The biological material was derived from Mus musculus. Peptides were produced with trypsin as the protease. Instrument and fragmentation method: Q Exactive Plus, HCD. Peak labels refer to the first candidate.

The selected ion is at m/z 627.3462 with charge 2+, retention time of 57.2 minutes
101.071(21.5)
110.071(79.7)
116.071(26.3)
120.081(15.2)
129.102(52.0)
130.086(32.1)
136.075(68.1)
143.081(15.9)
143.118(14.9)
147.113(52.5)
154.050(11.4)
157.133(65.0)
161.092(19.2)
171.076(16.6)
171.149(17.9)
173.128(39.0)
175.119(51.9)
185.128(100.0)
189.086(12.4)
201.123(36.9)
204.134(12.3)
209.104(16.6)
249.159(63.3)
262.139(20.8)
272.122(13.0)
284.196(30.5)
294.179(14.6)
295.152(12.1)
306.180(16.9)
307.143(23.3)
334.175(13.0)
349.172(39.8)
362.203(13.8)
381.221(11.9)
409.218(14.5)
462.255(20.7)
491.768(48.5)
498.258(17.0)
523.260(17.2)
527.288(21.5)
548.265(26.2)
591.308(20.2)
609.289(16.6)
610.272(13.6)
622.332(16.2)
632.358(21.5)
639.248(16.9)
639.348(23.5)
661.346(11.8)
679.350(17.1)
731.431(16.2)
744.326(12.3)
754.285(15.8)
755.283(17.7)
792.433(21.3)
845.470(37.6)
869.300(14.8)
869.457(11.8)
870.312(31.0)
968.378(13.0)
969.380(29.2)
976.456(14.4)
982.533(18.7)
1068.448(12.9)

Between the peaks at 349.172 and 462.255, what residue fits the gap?
Subtraction gives 113.083, which matches the residue mass of leucine or isoleucine (L/I) (113.084).

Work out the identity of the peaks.
110.07 = immonium H, 147.11 = y1, 129.10 = y1-H2O, 491.77 = y9++, 349.17 = y3, 173.13 = a2, 845.47 = y8, 201.12 = b2, 130.09 = y1-NH3, 284.20 = internal-GII, 527.29 = y10++, 632.36 = y6, 792.43 = b8, 262.14 = y2, 462.26 = y4, 982.53 = y9, 523.26 = b5, 679.35 = b7, 731.43 = y7, 622.33 = b6, 409.22 = b4, 381.22 = a4, 661.35 = b7-H2O

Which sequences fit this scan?
SLAHNVGIISDK (confidence 99%)